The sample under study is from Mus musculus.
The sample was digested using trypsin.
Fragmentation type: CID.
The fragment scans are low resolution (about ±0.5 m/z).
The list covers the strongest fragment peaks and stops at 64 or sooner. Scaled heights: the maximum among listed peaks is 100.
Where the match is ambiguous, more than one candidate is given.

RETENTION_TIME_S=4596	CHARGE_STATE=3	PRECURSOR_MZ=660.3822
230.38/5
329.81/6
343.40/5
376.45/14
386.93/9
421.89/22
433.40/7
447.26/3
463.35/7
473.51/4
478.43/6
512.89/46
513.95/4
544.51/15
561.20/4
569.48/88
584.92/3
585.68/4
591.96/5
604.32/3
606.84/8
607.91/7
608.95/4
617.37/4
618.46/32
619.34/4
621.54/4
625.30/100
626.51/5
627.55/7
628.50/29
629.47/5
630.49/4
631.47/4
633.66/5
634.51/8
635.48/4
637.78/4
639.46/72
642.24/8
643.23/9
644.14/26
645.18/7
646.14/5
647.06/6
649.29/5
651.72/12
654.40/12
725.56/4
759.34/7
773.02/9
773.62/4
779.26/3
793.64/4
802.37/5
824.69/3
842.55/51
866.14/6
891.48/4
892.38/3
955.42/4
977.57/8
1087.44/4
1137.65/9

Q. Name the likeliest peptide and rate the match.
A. {"[TMT6plex]-GAPSSPAAGVLPSPQGK[TMT6plex]": 0.99}

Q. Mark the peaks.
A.
ion	m/z
b11²⁺	569.48
y6	842.55
b10²⁺	512.89
y6²⁺	421.89
y3-NH3	544.51
y1	376.45
precursor-H2O³⁺	654.40
b11	1137.65
y11²⁺	627.55
b9²⁺	463.35
y2	433.40
y10²⁺	591.96

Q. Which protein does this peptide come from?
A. Nucleoporin NUP188 (Nup188, Q6ZQH8), residues 1715 to 1731.

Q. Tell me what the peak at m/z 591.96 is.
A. m/z 591.96 is labelled y10²⁺, which refers to the last 10 residues (AGVLPSPQGK), charge 2+.

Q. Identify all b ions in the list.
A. b9, b10 and b11.

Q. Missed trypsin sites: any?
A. Missed sites: 0.